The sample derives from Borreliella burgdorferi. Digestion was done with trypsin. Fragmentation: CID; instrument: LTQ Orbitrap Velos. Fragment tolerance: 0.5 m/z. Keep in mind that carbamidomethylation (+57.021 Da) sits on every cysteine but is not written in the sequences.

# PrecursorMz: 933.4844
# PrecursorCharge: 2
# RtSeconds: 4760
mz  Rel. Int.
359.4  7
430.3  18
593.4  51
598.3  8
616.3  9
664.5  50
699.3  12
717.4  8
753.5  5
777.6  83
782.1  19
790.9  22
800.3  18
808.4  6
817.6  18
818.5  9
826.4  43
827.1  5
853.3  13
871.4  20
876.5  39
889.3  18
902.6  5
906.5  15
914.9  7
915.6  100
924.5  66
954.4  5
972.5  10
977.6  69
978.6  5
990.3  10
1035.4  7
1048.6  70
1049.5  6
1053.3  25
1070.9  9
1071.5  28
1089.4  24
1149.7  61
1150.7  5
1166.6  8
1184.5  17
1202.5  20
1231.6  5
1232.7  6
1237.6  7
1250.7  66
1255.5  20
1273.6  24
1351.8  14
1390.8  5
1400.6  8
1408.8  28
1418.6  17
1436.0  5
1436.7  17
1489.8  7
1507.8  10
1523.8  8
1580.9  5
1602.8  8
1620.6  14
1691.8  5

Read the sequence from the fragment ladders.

The precursor's neutral mass is 1864.954 Da, given m/z 933.4844 and charge 2+.

y-ion series, C-terminus onward, starting at 19.018 (water plus a proton):
y ion 359.4: +340.4 = an unread stretch
y ion 430.3: +70.9 = A
y ion 593.4: +163.1 = Y
y ion 664.5: +71.1 = A
y ion 777.6: +113.1 = L/I
y ion 876.5: +98.9 = V
y ion 977.6: +101.1 = T
y ion 1048.6: +71.0 = A
y ion 1149.7: +101.1 = T
y ion 1250.7: +101.0 = T
y ion 1351.8: +101.1 = T
y ion 1408.8: +57.0 = G
y ion 1523.8: +115.0 = D
y ion 1580.9: +57.1 = G
Subtract the last y ion from the whole peptide (MH+): 285.1 = maybe E + R, or V + W; order not shown

b ladder from the N-terminus, baseline proton = 1.007:
b ion 616.3: +615.3 = an unread stretch
b ion 717.4: +101.1 = T
b ion 889.3: +171.9 = maybe A + T, or D + G; order not shown
b ion 990.3: +101.0 = T
b ion 1089.4: +99.1 = V
b ion 1202.5: +113.1 = L/I
b ion 1273.6: +71.1 = A
b ion 1436.7: +163.1 = Y
b ion 1507.8: +71.1 = A
b ion 1691.8: +184.0 = maybe A + L/I, or P + S; order not shown
Last b -> MH+ - H2O (whole peptide): 156.2 = R

Partial sequence: <gap 285.1>GDGTTTATVLAYA<gap 184.0>R. L is written for L/I.

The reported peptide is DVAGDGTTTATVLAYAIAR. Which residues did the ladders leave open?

285.1: DVA, 285.132 by calculation
184.0: IA, 184.121 by calculation
Total: 1864.953 Da calculated, 1864.954 Da from the precursor.

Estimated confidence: 99%
Fragment ions: 359.4 = y3 | 430.3 = y4 | 593.4 = y5 | 598.3 = b7-H2O | 616.3 = b7 | 664.5 = y6 | 699.3 = b8-H2O | 717.4 = b8 | 753.5 = y15-H2O^2 | 777.6 = y7 | 782.1 = y16-H2O^2 | 790.9 = y16^2 | 800.3 = b9-H2O | 817.6 = y17-H2O^2 | 826.4 = y17^2 | 871.4 = b10-H2O | 876.5 = y8 | 889.3 = b10 | 924.5 = precursor-H2O^2 | 972.5 = b11-H2O | 977.6 = y9 | 978.6 = y9 M+1 | 990.3 = b11 | 1048.6 = y10 | 1049.5 = y10 M+1 | 1071.5 = b12-H2O | 1089.4 = b12 | 1149.7 = y11 | 1150.7 = y11 M+1 | 1184.5 = b13-H2O | 1202.5 = b13 | 1232.7 = y12-H2O | 1250.7 = y12 | 1273.6 = b14 | 1351.8 = y13 | 1390.8 = y14-H2O | 1408.8 = y14 | 1436.7 = b15 | 1489.8 = b16-H2O | 1507.8 = b16 | 1523.8 = y15 | 1580.9 = y16 | 1602.8 = b17-H2O | 1691.8 = b18